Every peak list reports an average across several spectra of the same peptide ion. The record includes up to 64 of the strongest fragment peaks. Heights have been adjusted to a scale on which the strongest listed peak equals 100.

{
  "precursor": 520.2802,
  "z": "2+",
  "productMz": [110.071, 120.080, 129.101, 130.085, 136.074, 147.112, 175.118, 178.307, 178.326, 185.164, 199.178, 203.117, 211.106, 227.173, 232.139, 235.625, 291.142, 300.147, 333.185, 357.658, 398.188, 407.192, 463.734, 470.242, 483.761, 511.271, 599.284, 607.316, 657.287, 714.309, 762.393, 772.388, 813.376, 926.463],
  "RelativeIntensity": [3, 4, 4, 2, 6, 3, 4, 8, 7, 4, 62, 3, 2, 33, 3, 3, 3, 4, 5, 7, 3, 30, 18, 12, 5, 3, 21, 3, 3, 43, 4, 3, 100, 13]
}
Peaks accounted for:
110.071  immonium H
175.118  y1+
199.178  a2+
227.173  b2+
232.139  y2+
235.625  y4++
291.142  y5-H2O++
300.147  y5++
333.185  y3+
357.658  y6++
398.188  y7-H2O++
407.192  y7++
463.734  y8++
470.242  y4+
511.271  p-H2O++
599.284  y5+
714.309  y6+
813.376  y7+
926.463  y8+
Top candidate: IIVDEHTGR - 99%
Modified residues: none | Chemical formula: C44H74N14O15 | Monoisotopic mass: 1038.5458 Da | Intensity explained: 86% | Cleavages seen: 8 of 8 | Protein: Protein translocase subunit SecA (secA, P10408) | Order taken from the database: none

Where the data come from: The sample was sourced from Escherichia coli. The fragments were produced by HCD.